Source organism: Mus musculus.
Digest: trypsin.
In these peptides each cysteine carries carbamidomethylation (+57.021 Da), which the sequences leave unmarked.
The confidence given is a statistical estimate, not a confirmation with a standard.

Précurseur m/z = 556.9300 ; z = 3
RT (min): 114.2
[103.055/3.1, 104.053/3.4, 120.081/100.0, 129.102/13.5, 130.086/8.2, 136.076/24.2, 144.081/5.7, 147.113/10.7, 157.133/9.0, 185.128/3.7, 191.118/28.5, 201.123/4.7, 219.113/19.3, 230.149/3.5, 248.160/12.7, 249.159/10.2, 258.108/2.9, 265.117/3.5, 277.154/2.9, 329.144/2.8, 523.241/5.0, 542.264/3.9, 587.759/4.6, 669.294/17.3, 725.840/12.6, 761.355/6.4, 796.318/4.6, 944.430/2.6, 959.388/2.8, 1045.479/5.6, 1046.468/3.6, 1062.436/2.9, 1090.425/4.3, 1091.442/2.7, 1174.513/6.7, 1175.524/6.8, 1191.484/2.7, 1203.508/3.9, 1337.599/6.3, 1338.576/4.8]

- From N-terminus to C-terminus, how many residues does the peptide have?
  Residues: 13.

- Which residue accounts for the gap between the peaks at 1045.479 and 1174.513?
  Taking the difference yields 129.034, in agreement with glutamate (E), residue mass 129.043.

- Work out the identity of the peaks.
  147.113 (y1) | 248.160 (y2) | 542.264 (y4) | 329.144 (y5++) | 944.430 (y7) | 1045.479 (y8) | 523.241 (y8++) | 1174.513 (y9) | 587.759 (y9++) | 1337.599 (y10) | 669.294 (y10++) | 725.840 (y11++) | 761.355 (y12++) | 219.113 (b2) | 129.102 (y1-H2O) | 130.086 (y1-NH3) | 230.149 (y2-H2O) | 191.118 (a2) | 157.133 (internal AI-CO) | 185.128 (internal AI) | 249.159 (internal IY-CO) | 277.154 (internal IY) | 104.053 (immonium M) | 120.081 (immonium F) | 136.076 (immonium Y) | 1175.524 (y9 M+1)

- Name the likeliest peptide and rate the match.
  FAIYETMRDYMTK
Probability correct: 0.99

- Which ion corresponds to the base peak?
  The ion observed at m/z 120.081 is immonium F. It represents the immonium ion of phenylalanine.

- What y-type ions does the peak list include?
  y1, y2, y4, y5, y7, y8, y9, y10, y11 and y12.

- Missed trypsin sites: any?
  Total missed: 1 (after R8).